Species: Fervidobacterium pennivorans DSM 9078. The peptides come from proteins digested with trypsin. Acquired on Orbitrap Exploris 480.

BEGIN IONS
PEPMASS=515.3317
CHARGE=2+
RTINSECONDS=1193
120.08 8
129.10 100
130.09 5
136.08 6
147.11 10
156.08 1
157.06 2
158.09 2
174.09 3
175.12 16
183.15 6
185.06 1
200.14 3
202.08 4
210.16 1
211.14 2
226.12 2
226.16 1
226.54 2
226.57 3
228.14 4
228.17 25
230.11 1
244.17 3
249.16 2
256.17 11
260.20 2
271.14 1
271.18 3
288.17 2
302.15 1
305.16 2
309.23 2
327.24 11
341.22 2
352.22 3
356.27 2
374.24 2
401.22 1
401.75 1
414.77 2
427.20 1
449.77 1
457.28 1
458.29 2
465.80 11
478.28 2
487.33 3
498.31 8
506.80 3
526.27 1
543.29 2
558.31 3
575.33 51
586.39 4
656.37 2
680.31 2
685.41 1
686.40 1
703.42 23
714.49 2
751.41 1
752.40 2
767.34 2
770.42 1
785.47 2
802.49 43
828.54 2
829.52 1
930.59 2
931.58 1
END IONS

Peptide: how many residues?
Number of residues: 9.

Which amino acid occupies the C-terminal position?
R, arginine.

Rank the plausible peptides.
1) VKVKPGFVR (confidence 99%)

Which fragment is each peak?
- y5+, 575.33
- y7+, 802.49
- b2+, 228.17
- y6+, 703.42
- y1+, 175.12
- b3+, 327.24
- y8++, 465.80
- imm(F), 120.08
- y6++, 352.22
- y5-NH3+, 558.31
- b2-NH3+, 211.14
- b3-H2O+, 309.23
- internal-KVK, 356.27
- y8+, 930.59
- y7-NH3+, 785.47
- y1-NH3+, 158.09
- y4+, 478.28
- y5++, 288.17
- internal-PGFV, 401.22
- internal-PGF, 302.15
- internal-KP, 226.16
- y6-NH3+, 686.40
- y7++, 401.75
- b2-H2O+, 210.16
- y8-NH3++, 457.28
Looks chimeric with: NSNKVINIK (2+, m/z 515.31): y1+ 147.11, b2+ 202.08, y2+ 260.20, y3+ 374.24, y5+ 586.39, b6+ 656.37, y6+ 714.49, y7+ 828.54